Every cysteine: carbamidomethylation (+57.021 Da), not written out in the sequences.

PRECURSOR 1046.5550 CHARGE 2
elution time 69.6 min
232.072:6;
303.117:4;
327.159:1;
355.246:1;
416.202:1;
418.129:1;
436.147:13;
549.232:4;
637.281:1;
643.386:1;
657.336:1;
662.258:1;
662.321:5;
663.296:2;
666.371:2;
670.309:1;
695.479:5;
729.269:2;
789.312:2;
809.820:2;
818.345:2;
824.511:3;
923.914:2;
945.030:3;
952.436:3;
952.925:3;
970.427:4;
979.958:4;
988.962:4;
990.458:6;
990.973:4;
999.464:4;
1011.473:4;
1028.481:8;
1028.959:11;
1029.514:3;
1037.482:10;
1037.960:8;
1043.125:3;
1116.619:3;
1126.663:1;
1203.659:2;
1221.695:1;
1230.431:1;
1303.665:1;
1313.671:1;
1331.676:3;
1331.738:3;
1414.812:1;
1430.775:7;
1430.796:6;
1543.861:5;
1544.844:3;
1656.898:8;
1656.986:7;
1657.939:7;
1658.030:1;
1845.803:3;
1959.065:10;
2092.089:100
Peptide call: KLVQLLEEYSQVLICAAD - very high
Calculated mass: 2091.0922 Da; Mass error: +1.6 ppm; Matched intensity: 52%; Cleavages seen: 9 of 17; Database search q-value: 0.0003; Precursor neutral mass: 2091.095 Da; Specificity: one end was not made by the enzyme
Fragment ions:
436.147,y4
549.232,y5
662.321,y6
666.371,b11++
695.479,b6
824.511,b7
1116.619,b9
1203.659,b10
1331.738,b11
1430.796,b12
1543.861,b13
1656.986,b14
1959.065,b17
2092.089,prec

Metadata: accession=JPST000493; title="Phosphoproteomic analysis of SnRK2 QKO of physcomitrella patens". Proteins were proteolysed with trypsin. Data were collected on TripleTOF 5600.